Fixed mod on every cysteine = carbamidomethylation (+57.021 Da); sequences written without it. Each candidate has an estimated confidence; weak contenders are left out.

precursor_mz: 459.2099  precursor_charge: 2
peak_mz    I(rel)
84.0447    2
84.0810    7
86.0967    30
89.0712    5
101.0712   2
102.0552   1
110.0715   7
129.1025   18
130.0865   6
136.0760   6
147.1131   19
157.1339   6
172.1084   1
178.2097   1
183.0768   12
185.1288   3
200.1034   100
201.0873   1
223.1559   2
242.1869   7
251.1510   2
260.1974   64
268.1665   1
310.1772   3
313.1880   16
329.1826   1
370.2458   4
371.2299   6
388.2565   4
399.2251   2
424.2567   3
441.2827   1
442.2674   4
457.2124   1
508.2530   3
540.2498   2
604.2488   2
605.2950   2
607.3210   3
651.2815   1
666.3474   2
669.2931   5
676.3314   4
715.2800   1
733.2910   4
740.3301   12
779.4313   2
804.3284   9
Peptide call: IAEM[+15.9949]M[+15.9949]YK
ID confidence: almost certain
Modified residues: oxidation on M4 and oxidation on M5
Theoretical neutral mass: 916.4034 Da
Mass error: +2.0 ppm
Explained intensity: 34%
Measured neutral mass: 916.405 Da
Order not shown by the fragments: none
Peak assignments: 84.04: E-H2O immonium, 84.08: K-NH3 immonium, 86.10: L/I immonium, 102.06: E immonium, 129.10: y1-H2O, 130.09: y1-NH3, 136.08: Y immonium, 147.11: y1, 157.13: a2, 185.13: b2, 310.18: y2, 457.21: y3, 540.25: y4-CH4SO, 604.25: y4, 669.29: y5-CH4SO, 715.28: y5-H2O, 733.29: y5, 740.33: y6-CH4SO, 804.33: y6

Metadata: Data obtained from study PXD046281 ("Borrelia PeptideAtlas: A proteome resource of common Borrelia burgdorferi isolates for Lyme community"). This one is from Borreliella burgdorferi. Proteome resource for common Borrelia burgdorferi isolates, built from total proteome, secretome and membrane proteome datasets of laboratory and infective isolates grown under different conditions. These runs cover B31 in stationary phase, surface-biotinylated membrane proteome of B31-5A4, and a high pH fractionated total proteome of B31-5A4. The sample: run type: fraction series; strain: B31-5A4; extract: total proteome, high pH reversed-phase fractionation; fraction: fraction 10.